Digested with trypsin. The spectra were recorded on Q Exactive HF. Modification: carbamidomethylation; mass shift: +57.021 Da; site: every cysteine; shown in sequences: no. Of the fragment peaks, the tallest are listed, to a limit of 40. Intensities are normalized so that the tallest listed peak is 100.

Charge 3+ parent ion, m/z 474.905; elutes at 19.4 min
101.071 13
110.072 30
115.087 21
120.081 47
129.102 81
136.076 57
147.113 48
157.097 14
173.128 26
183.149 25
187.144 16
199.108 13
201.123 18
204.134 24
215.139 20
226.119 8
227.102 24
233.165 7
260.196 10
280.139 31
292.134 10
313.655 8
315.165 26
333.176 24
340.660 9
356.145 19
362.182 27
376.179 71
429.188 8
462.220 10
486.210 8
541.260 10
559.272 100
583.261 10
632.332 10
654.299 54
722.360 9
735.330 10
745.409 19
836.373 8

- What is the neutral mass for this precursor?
  Applying (m/z − 1.00728) × 3 yields 1421.693 Da.

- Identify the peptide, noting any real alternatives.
  GAYHGPAPIPEEGK (0.99)

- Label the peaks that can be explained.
  a2 = 101.071, H immonium = 110.072, y1-H2O = 129.102, Y immonium = 136.076, y1 = 147.113, PE-CO internal = 199.108, y2 = 204.134, GPA internal = 226.119, PE internal = 227.102, y5 2+ = 280.139, y3-H2O = 315.165, y3 = 333.176, PEE internal = 356.145, b8 2+ = 376.179, b4 = 429.188, y4 = 462.220, b5 = 486.210, y5-H2O = 541.260, y5 = 559.272, b6 = 583.261, b7 = 654.299

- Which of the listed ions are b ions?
  b4, b5, b6, b7 and b8.

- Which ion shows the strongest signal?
  For m/z 559.272, the assignment is y5: the last 5 residues (PEEGK), charge 1+.

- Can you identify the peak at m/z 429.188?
  Ion: b4. m/z: 429.188. Corresponds to the first 4 residues (GAYH), charge 1+.

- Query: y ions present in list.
  y1, y2, y3, y4 and y5.